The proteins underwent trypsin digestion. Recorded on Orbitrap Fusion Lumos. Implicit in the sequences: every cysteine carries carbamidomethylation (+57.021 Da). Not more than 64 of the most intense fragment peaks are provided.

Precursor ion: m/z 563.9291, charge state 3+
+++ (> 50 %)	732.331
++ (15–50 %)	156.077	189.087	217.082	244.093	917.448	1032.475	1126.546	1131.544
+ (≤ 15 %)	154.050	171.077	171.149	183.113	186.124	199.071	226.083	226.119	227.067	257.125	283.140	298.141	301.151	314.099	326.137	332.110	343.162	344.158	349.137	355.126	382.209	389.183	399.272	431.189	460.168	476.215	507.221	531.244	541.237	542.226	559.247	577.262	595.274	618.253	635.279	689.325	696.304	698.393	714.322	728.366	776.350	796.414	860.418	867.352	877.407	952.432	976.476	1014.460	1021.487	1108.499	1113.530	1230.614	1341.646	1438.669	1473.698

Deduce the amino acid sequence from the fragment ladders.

The precursor ion at m/z 563.9291 carries charge 3+, so its neutral mass is 1688.765 Da.

y ladder as read from the C-terminus, with water plus a proton (19.018) as the base:
y1 156.077: +137.059 = H
y2 257.125: +101.048 = T
y3 344.158: +87.033 = S
y4 507.221: +163.063 = Y
y5 635.279: +128.058 = Q
y6 732.331: +97.052 = P
y8 917.448: +185.117 = a gap (could be G + K, in either order)
y9 1032.475: +115.027 = D
y10 1131.544: +99.069 = V
y11 1230.614: +99.070 = V
y13 1473.698: +243.084 = a gap (could be D + Q, or E + N, or G + W, in either order)
What is left from the last y ion to MH+: 216.07 = a gap (could be D + T, or E + S, in either order)

b ions in order from the N-terminus, measured from a proton (1.007):
b2 217.082: +216.075 = a gap (could be D + T, or E + S, in either order)
b3 332.110: +115.028 = D
b4 460.168: +128.058 = Q

Together the steps give <gap 216.075>DQVVD<gap 185.117>PQYSTH, with each open stretch written as its mass.

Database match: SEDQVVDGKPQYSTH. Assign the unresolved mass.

216.075 = SE (calculated 216.075)
185.117 = GK (calculated 185.116)
Calculated mass 1688.764 Da; observed 1688.765 Da.

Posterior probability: 99%
Ions assigned:
ion	m/z
y6	732.331
y9	1032.475
y10	1131.544
a2	189.087
internal DQ	244.093
y8	917.448
b2	217.082
y1	156.077
y11	1230.614
y4	507.221
internal GK	186.124
internal DQV	343.162
b3	332.110
y12-17	1341.646
internal PQY	389.183
internal PQ	226.119
b4	460.168
y6-18	714.322
y3	344.158
y13	1473.698
internal PQYST	577.262
internal DGK	301.151
y2	257.125
y10-18	1113.530
internal PQYS	476.215
y5-17	618.253
y9-18	1014.460
y5	635.279
b3-18	314.099
b2-18	199.071